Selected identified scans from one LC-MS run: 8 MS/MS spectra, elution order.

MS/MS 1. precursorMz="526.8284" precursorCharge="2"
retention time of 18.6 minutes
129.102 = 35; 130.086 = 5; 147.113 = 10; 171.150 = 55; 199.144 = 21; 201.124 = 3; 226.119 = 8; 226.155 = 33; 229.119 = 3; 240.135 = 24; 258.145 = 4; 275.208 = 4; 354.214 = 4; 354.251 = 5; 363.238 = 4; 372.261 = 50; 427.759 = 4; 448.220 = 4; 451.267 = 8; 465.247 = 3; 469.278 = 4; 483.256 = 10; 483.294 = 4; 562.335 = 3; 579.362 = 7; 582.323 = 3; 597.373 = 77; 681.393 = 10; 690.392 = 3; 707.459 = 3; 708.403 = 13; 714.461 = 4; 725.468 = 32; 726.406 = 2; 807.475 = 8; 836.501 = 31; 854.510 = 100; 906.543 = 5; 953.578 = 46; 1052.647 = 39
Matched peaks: 147.113 = y1 | 275.208 = y2 | 372.261 = y3 | 597.373 = y5 | 725.468 = y6 | 363.238 = y6 2+ | 854.510 = y7 | 427.759 = y7 2+ | 953.578 = y8 | 199.144 = b2 | 681.393 = b6 | 906.543 = b8 | 129.102 = y1-H2O | 130.086 = y1-NH3 | 354.251 = y3-H2O | 483.294 = y4-NH3 | 836.501 = y7-H2O | 171.150 = a2 | 1052.647 = parent | 201.124 = int(VE-CO) | 226.119 = int(PQ) | 226.155 = int(KP) | 229.119 = int(VE) | 240.135 = int(EK-H2O) | 258.145 = int(EK) | 354.214 = int(KPQ) | 451.267 = int(KPQP) | 483.256 = int(EKPQ)
Peptide call: VVEKPQPKK
ID confidence: 0.99

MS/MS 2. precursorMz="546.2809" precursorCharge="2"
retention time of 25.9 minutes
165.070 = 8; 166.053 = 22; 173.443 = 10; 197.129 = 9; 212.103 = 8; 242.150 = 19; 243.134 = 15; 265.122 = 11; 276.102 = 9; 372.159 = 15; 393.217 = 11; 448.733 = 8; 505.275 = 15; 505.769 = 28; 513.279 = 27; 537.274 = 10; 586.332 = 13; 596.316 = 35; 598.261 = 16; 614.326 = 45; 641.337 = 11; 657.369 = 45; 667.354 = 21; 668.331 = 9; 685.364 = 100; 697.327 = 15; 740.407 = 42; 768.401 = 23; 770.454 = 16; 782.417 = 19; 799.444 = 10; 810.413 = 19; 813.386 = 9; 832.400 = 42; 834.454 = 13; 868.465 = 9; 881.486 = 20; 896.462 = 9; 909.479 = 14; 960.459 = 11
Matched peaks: 513.279 = b4 | 614.326 = b5 | 685.364 = b6 | 832.400 = b7 | 960.459 = b8 | 242.150 = y2-H2O | 243.134 = y2-NH3 | 596.316 = b5-H2O | 667.354 = b6-H2O | 668.331 = b6-NH3 | 768.401 = b7-CH4SO | 896.462 = b8-CH4SO | 586.332 = a5 | 657.369 = a6 | 537.274 = parent-H2O 2+
Peptide call: REVQTAM(ox)QI
ID confidence: 0.99

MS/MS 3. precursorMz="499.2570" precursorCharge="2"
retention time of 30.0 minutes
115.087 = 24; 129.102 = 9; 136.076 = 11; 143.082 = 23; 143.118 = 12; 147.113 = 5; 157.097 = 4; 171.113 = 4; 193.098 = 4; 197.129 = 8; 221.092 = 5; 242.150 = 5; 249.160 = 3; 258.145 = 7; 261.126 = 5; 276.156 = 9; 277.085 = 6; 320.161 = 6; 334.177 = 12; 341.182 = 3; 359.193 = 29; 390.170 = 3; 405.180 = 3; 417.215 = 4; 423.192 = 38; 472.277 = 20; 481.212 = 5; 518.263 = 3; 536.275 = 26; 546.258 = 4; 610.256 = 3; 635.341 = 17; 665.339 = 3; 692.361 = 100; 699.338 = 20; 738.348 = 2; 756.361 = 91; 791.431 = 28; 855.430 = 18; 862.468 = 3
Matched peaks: 147.113 = y1 | 276.156 = y2 | 423.192 = y3 | 536.275 = y4 | 699.338 = y5 | 756.361 = y6 | 855.430 = y7 | 143.082 = b2 | 242.150 = b3 | 129.102 = y1-H2O | 258.145 = y2-H2O | 359.193 = y3-CH4SO | 405.180 = y3-H2O | 472.277 = y4-CH4SO | 518.263 = y4-H2O | 635.341 = y5-CH4SO | 692.361 = y6-CH4SO | 738.348 = y6-H2O | 791.431 = y7-CH4SO | 862.468 = y8-CH4SO | 115.087 = a2 | 143.118 = int(AV-CO) | 157.097 = int(VG) | 171.113 = int(AV) | 193.098 = int(GY-CO) | 221.092 = int(GY) | 261.126 = int(IM(ox)) | 277.085 = int(M(ox)E) | 320.161 = int(VGY) | 334.177 = int(GYI) | 390.170 = int(IM(ox)E) | 481.212 = int(GYIM(ox)) | 136.076 = Y immonium
Peptide call: AAVGYIM(ox)EK
ID confidence: 0.99

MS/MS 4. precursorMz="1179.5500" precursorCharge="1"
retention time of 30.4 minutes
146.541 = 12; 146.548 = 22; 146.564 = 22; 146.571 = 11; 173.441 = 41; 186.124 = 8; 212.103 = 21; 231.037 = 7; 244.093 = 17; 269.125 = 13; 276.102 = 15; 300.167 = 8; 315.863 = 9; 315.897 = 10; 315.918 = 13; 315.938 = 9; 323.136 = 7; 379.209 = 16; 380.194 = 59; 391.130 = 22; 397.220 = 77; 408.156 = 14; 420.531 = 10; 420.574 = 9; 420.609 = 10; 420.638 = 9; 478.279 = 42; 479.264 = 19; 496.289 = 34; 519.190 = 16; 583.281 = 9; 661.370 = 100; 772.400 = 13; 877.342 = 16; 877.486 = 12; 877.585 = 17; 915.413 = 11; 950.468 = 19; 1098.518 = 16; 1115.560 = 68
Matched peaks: 661.370 = y6 | 244.093 = b2 | 391.130 = b3 | 519.190 = b4 | 915.413 = b8 | 772.400 = y7-NH3 | 950.468 = b9-CH4SO | 1115.560 = parent-CH4SO | 269.125 = int(PNG) | 300.167 = int(NGK) | 397.220 = int(PNGK) | 496.289 = int(PNGKV)
Peptide call: NEM(ox)QPNGKVF
ID confidence: 0.90

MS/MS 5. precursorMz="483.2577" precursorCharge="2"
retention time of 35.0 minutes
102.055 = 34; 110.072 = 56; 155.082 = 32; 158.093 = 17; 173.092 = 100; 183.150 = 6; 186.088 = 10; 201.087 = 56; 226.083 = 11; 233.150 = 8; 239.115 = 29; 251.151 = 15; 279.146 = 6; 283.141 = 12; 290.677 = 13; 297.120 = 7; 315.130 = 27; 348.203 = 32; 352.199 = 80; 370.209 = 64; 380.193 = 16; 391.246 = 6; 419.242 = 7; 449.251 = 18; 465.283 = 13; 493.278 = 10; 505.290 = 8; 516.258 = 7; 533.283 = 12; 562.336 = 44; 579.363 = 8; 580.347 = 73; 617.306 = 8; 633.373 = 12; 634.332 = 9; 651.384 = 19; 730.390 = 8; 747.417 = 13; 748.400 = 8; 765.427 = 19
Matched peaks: 233.150 = y2 | 370.209 = y3 | 580.347 = y5 | 290.677 = y5 2+ | 651.384 = y6 | 765.427 = y7 | 201.087 = b2 | 315.130 = b3 | 352.199 = y3-H2O | 465.283 = y4-H2O | 562.336 = y5-H2O | 633.373 = y6-H2O | 747.417 = y7-H2O | 748.400 = y7-NH3 | 297.120 = b3-H2O | 173.092 = a2 | 158.093 = int(NA-CO) | 186.088 = int(NA) | 239.115 = int(HT) | 251.151 = int(LH) | 283.141 = int(NAP) | 348.203 = int(PLH) | 419.242 = int(APLH) | 449.251 = int(PLHT) | 102.055 = E immonium | 110.072 = H immonium
Peptide call: AENAPLHTL
ID confidence: 0.99

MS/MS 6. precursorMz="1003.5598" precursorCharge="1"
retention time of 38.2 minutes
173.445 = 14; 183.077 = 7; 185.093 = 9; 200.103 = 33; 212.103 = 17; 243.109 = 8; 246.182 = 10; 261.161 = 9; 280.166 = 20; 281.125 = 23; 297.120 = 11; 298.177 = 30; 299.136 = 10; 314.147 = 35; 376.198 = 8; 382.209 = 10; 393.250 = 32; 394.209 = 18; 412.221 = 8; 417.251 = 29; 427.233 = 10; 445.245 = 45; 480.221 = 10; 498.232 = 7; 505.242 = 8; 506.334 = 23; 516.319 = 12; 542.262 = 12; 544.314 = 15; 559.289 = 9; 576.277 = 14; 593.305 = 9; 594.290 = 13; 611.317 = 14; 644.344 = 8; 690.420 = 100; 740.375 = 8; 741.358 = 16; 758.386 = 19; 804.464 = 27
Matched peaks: 246.182 = y2 | 393.250 = y3 | 506.334 = y4 | 690.420 = y6 | 804.464 = y7 | 200.103 = b2 | 314.147 = b3 | 498.232 = b5 | 611.317 = b6 | 758.386 = b7 | 480.221 = b5-H2O | 593.305 = b6-H2O | 594.290 = b6-NH3 | 740.375 = b7-H2O | 741.358 = b7-NH3 | 185.093 = int(PS) | 212.103 = int(NP) | 243.109 = int(QN) | 261.161 = int(LF) | 280.166 = int(PSL-H2O) | 281.125 = int(NPS-H2O) | 298.177 = int(PSL) | 299.136 = int(NPS) | 412.221 = int(NPSL) | 445.245 = int(PSLF) | 544.314 = int(PSLFV)
Peptide call: AQNPSLFVK
ID confidence: 0.99

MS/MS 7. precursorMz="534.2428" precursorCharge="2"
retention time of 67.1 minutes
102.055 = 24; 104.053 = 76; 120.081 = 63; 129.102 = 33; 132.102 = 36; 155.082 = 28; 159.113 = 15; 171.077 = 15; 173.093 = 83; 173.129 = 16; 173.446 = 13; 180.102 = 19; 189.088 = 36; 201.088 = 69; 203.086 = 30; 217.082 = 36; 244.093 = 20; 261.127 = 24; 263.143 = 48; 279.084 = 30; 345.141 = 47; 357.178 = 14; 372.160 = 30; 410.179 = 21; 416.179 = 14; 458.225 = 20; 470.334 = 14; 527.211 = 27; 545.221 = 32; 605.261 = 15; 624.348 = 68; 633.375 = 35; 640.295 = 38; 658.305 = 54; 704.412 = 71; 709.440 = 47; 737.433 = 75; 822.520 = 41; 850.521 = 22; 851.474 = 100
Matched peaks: 132.102 = y1 | 263.143 = y2 | 410.179 = y3 | 201.088 = b2 | 545.221 = b5 | 658.305 = b6 | 527.211 = b5-H2O | 640.295 = b6-H2O | 173.093 = a2 | 345.141 = int(TDQ) | 357.178 = int(DQI) | 458.225 = int(TDQI) | 102.055 = E immonium | 104.053 = M immonium
Peptide call: AETDQIM(ox)MI
ID confidence: 0.85
Alternatives: AETDQIMM(ox)I [0.15]
The fragments leave the site open.

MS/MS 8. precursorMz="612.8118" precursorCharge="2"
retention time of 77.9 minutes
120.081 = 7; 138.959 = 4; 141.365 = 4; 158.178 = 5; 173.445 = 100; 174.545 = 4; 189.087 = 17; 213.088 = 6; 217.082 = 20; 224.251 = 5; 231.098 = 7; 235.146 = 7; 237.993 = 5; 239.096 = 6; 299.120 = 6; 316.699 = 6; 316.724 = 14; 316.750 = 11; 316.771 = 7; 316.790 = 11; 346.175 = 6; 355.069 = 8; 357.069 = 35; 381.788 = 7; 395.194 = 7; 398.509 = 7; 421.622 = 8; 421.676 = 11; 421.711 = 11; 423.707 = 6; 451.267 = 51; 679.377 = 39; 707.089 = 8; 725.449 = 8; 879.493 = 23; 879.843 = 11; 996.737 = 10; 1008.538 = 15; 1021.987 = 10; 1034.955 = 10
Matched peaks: 451.267 = y3 | 679.377 = y5 | 879.493 = y7 | 1008.538 = y8 | 217.082 = b2 | 189.087 = a2
Peptide call: SEESILDLRY
ID confidence: 0.90

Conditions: Source organism: Homo sapiens. Protease: none. The mass spectrometer used for acquisition was Orbitrap Fusion.